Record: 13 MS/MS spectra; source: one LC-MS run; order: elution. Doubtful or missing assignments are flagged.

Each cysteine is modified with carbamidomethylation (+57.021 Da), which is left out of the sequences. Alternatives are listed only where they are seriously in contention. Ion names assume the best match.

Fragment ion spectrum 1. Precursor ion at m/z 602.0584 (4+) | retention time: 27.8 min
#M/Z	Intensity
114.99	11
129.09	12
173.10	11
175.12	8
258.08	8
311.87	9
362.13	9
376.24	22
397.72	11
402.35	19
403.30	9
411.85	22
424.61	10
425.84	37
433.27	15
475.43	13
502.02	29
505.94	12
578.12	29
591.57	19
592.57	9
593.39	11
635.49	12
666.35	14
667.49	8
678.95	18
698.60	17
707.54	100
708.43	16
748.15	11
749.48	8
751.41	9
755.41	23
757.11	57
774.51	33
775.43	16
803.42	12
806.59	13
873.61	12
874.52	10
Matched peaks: 175.12 y1 +R, 402.35 y3 +KV, 774.51 y7, 873.61 y8 +V, 578.12 y11++ +GSH, 635.49 y12++ +D, 678.95 y13++ +S, 707.54 y14++ +G, 757.11 y15++ +V, 806.59 y16++ +V, 755.41 y21+++, 397.72 b6++, 698.60 b13++ or y14-H2O++, 775.43 y7 iso1
Candidates:
#1 (+43.01)-VKEHQEVVGSDGSHVGTVDKVR 40%
#2 another sequence or form 60%

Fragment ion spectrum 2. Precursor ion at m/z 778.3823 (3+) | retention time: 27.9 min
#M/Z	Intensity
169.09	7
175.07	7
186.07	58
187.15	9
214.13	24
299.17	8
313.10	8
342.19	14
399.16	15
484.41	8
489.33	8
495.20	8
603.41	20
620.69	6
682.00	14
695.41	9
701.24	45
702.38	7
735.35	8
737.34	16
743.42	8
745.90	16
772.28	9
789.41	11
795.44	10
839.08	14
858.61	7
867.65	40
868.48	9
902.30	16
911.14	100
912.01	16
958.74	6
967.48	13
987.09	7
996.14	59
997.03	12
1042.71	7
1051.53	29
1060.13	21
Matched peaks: 175.07 y1 +R, 603.41 y5, 789.41 y7 +AD, 682.00 y13++, 745.90 y14++ +Q, 795.44 y15++ +V, 839.08 y16++ +S, 867.65 y17++ +G, 911.14 y18++ +S, 967.48 y19++ +I, 996.14 y20++ +G, 1060.13 y21++ +Q, 214.13 b2 +NV, 342.19 b3 +Q, 399.16 b4 +G, 743.42 b8, 858.61 y17-H2O++, 987.09 y20-H2O++, 495.20 b5-NH3, 186.07 a2, 701.24 y6-NH3 or y21-H2O+++, 737.34 y14-NH3++ or y14-H2O++
Candidates:
#1 NVQGISGSVQGGTTEKADGAHYR at M+1 99%

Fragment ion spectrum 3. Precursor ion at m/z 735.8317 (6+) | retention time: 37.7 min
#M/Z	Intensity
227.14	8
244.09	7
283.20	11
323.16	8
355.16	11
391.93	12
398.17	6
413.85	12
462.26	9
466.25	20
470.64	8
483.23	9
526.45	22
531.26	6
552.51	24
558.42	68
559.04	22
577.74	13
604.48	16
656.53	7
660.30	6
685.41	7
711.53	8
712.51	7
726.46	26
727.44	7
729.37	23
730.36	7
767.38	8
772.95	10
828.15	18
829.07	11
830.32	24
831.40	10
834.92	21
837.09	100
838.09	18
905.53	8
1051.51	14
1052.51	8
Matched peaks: 398.17 y4, 660.30 y6 +YV, 604.48 y11++, 837.09 y15++, 834.92 y23+++, 531.26 b4, 729.37 b6 +PT, 413.85 b7++ +P, 462.26 b8++ +P, 1051.51 b9 +Q, 526.45 b9++, 767.38 b13++, 323.16 y3-H2O, 905.53 b8-H2O
Candidates:
#1 MNERPTPPQPEQQQDMPGQTEAMDPRPDHGEHSYVGHGK at M+1 85%
#2 another sequence or form 15%

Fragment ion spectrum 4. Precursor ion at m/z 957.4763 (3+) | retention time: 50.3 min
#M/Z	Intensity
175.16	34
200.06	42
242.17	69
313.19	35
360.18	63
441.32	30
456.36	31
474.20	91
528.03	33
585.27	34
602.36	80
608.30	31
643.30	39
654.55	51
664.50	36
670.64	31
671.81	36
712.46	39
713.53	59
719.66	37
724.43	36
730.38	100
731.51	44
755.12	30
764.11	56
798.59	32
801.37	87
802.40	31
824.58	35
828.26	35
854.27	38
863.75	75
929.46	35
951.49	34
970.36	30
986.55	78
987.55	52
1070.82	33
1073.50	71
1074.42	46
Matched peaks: 175.16 y1 +R, 360.18 y3 +GQ, 474.20 y4 +N, 602.36 y5 +Q, 730.38 y6 +Q, 801.37 y7 +A, 929.46 y8 +Q, 986.55 y9 +G, 1073.50 y10 +S, 242.17 b2 +LQ, 643.30 b6, 764.11 b15++, 828.26 b16++ +Q, 863.75 b17++ +A, 1070.82 b22++, 951.49 precursor-H2O+++, 731.51 y6 iso1, 802.40 y7 iso1, 987.55 y9 iso1, 1074.42 y10 iso1
Candidates:
#1 LQQTDGTAKQALAEAQAASGQAQQNGQR at M+1 90%

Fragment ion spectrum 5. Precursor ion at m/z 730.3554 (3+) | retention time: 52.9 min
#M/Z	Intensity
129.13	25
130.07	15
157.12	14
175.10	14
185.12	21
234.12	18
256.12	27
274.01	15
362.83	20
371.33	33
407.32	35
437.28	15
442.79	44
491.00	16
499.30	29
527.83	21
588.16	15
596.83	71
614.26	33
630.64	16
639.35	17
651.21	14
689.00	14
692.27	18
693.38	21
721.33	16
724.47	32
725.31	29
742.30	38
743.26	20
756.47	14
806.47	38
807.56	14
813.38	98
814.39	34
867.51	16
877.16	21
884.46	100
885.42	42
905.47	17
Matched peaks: 234.12 y2 +SK, 371.33 y3 +H, 499.30 y4 +Q, 614.26 y5 +D, 742.30 y6 +Q, 813.38 y7 +A, 407.32 y7++, 884.46 y8 +A, 442.79 y8++, 527.83 y10++ +GL, 877.16 y16++, 437.28 b4, 693.38 b6 +KQ, 806.47 b7 +I, 905.47 b8 +V, 596.83 b11++ +DDG, 689.00 b13++ +LA, 129.13 y1-H2O, 185.12 b2-H2O, 256.12 b3-H2O, 175.10 a2, 692.27 y13++ or y19+++, 743.26 y6 iso1, 807.56 b7 iso1, 814.39 y7 iso1, 885.42 y8 iso1
Candidates:
#1 N(+0.98)SAYKQIVDDGLAAQDQHSK 98%
Mass error: +2.2 ppm

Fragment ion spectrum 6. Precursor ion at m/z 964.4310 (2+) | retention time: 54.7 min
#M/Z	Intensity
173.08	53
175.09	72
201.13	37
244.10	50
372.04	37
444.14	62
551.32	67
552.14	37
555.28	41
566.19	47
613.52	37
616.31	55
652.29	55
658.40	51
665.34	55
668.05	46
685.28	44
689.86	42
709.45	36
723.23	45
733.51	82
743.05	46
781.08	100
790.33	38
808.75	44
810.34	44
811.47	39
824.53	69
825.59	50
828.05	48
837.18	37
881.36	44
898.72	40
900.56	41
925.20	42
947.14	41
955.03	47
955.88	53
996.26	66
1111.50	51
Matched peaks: 175.09 y1 +R, 551.32 y5, 652.29 y6 +T, 723.23 y7 +A, 810.34 y8 +S, 881.36 y9 +A, 996.26 y10 +D, 1111.50 y11 +D, 201.13 b2 +TV, 444.14 b4 +DQ, 685.28 b6-H2O, 173.08 a2, 955.03 precursor-H2O++
Candidates:
#1 TVDQQMLDDASATGMTSR at M+1 99%

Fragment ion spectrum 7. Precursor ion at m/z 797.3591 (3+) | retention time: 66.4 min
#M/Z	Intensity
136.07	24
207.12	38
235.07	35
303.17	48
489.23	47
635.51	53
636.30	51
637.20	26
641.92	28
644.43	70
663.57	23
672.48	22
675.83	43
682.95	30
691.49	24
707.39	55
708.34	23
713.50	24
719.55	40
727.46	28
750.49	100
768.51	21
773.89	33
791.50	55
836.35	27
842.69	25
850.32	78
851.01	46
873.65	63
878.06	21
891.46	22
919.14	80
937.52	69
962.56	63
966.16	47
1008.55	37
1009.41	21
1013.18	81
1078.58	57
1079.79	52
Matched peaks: 303.17 y2 +QR, 489.23 y4 +GE, 636.30 y5 +F, 707.39 y6 +A, 836.35 y7 +E, 937.52 y8 +T, 1008.55 y9 +A, 750.49 y14++, 850.32 y16++ +SI, 919.14 y17++ +H, 962.56 y18++ +S, 641.92 y18+++, 1013.18 y19++ +T, 675.83 y19+++, 1078.58 y20++ +M, 719.55 y20+++, 773.89 y21+++ +Y, 235.07 b2 +AY, 891.46 b8, 635.51 b12++, 727.46 b14++ +IA, 842.69 b16++ +TE, 878.06 b17++ +A, 682.95 b13-H2O++, 207.12 a2, 791.50 precursor-H2O+++, 136.07 imm Y, 637.20 y5 iso1, 708.34 y6 iso1, 1009.41 y9 iso1
Candidates:
#1 AYMTSHSIPDGSIATEAFGEQR with a sodium ion in place of a proton (+21.982 Da); the site is not settled 90%

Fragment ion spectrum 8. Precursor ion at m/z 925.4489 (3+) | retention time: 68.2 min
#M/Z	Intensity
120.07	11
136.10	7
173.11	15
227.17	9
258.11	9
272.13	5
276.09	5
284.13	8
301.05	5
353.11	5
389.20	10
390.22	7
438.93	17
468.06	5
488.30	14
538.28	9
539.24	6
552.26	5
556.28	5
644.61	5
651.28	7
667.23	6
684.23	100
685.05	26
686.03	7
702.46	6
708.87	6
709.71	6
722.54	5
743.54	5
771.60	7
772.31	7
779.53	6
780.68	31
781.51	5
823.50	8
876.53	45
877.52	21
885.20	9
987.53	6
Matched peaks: 276.09 y2 +EK, 389.20 y3 +I, 488.30 y4 +V, 651.28 y5 +Y, 779.53 y7 +GA, 876.53 y8 +P, 438.93 y8++, 538.28 y10++ +AQ, 667.23 y13++ +GSN, 780.68 y15++ +PE, 258.11 b3 +SLG, 885.20 b17++, 987.53 y9-NH3, 173.11 a2, 120.07 imm F, 136.10 imm Y, 877.52 y8 iso1
Candidates:
#1 SLGAKFEEM(+15.99)GFPEGSNAQPGAYVIEK at M+2 90%

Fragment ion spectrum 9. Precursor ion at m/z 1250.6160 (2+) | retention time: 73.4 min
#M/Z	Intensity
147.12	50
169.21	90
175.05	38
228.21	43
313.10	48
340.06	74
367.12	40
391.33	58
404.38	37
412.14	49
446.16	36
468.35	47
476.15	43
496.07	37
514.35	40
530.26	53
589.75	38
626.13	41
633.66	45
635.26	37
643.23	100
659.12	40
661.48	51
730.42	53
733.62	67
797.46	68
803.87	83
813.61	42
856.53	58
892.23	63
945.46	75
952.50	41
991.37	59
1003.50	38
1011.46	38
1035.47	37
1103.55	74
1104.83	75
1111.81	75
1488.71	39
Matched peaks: 147.12 y1 +K, 391.33 y3 +LM, 633.66 y5 +LE, 1103.55 y10, 661.48 b7, 892.23 b10 +SGS, 1111.81 b22++, 530.26 b6-H2O, 730.42 b8-H2O
Candidates:
#1 GSATCALSGSNDKFGKDAVLELMK at M+1 75%
#2 another sequence or form 25%

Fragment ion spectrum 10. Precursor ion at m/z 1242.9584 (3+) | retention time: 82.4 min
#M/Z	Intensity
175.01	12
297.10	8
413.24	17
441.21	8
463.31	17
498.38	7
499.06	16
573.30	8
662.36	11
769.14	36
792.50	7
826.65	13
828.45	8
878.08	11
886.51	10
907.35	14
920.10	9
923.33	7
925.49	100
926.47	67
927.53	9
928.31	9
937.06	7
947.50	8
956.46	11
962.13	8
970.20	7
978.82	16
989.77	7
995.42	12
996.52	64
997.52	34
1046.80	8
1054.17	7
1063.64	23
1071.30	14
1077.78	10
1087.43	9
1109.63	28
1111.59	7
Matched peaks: 175.01 y1 +R, 413.24 y3 +TH, 828.45 y7, 925.49 y8 +P, 463.31 y8++, 996.52 y9 +A, 499.06 y9++, 1109.63 y10 +L, 662.36 y12++ +TL, 769.14 y15++ +GGV, 826.65 y16++ +N(+0.98), 1063.64 y21++, 1071.30 y31+++, 886.51 b17++, 937.06 b18++ +T, 926.47 y8 iso1, 997.52 y9 iso1
Candidates:
#1 DLNGDGDLLDRTTTIGNTTTN(+0.98)GGVTLLAPSQTVTHR at M+1 85%
#2 another sequence or form 15%

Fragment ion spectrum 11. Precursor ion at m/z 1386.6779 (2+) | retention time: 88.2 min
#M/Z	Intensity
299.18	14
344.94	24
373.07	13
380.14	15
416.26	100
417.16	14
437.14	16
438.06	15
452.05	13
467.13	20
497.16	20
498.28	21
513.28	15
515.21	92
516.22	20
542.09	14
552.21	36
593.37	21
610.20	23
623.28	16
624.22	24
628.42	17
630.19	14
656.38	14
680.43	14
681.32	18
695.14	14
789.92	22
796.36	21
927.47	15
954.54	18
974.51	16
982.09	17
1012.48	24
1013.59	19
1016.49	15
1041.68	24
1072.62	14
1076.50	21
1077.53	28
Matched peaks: 437.14 y3 +M(+15.99)DR, 552.21 y4 +D, 623.28 y5 +A, 1076.50 y10, 1072.62 y21++, 416.26 b4, 515.21 b5 +V, 628.42 b6 +L, 497.16 b5-H2O, 498.28 b5-NH3, 417.16 b4 iso1, 516.22 b5 iso1
Candidates:
#1 DTQAVLNPATGQSLGELPLATAADM(+15.99)DR at M+1 75%
#2 DTQAVLN(+0.98)PATGQSLGELPLATAADM(+15.99)DR 10%
#3 another sequence or form 15%

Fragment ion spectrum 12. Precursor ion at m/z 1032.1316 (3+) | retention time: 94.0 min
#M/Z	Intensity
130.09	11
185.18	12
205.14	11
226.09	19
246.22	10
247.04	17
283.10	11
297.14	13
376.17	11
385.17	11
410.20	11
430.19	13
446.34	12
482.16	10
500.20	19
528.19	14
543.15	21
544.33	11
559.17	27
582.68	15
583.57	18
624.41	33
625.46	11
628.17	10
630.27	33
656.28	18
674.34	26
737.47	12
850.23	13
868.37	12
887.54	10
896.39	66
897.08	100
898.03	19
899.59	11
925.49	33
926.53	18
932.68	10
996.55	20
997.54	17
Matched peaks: 246.22 y2 +VK, 205.14 y3++ +Y, 624.41 y5 +SQ, 737.47 y6 +I, 868.37 y7 +M, 925.49 y8 +G, 996.55 y9 +A, 896.39 y18++, 247.04 b2 +MD, 376.17 b3 +E, 674.34 b6 +QGL, 130.09 y1-NH3, 887.54 y18-H2O++, 543.15 b5-H2O, 656.28 b6-H2O, 625.46 y5 iso1, 926.53 y8 iso1
Candidates:
#1 MDEQGLPQGFEAPN(+0.98)GDDAGPAAGMISQYVK 90%
Mass error: +1.1 ppm

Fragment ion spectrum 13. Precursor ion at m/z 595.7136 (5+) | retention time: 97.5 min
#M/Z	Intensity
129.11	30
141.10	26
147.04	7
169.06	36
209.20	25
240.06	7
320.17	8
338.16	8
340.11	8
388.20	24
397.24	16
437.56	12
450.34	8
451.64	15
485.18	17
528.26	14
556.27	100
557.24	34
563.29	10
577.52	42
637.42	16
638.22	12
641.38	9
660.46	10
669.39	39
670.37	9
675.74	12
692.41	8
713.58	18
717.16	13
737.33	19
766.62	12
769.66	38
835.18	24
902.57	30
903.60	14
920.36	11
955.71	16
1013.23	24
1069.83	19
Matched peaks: 147.04 y1 +K, 563.29 y5, 692.41 y6 +E, 902.57 y8 +PL, 660.46 y11++ +CEK, 717.16 y12++ +L, 766.62 y13++ +V, 835.18 y14++ +H, 920.36 y16++ +GI, 955.71 y17++ +A, 637.42 y17+++, 1013.23 y18++ +D, 675.74 y18+++, 1069.83 y19++ +L, 737.33 y20+++ +A, 769.66 y21+++ +P, 209.20 b2 +HA, 338.16 b3 +E, 485.18 b4 +F, 556.27 b5 +A, 669.39 b6 +I, 129.11 y1-H2O, 320.17 b3-H2O, 528.26 a5, 641.38 a6, 713.58 b14-H2O++ or y19+++, 557.24 b5 iso1, 670.37 b6 iso1, 903.60 y8 iso1
Candidates:
#1 HAEFAIPALDAGIHVLCEKPLEVSSE(+14.02)K 50%
#2 HAEFAIPALDAGIHVLCEKPLE(+14.02)VSSEK 35%
#3 another sequence or form 15%

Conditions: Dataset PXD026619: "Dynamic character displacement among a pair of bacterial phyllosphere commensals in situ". Organisms in this study: Rhizobium sp. Leaf68 and Sphingomonas sp. Leaf257. The digestion used trypsin. Fragment spectra were generated by HCD and measured on Orbitrap Fusion. Fragment tolerance: 0.5 m/z.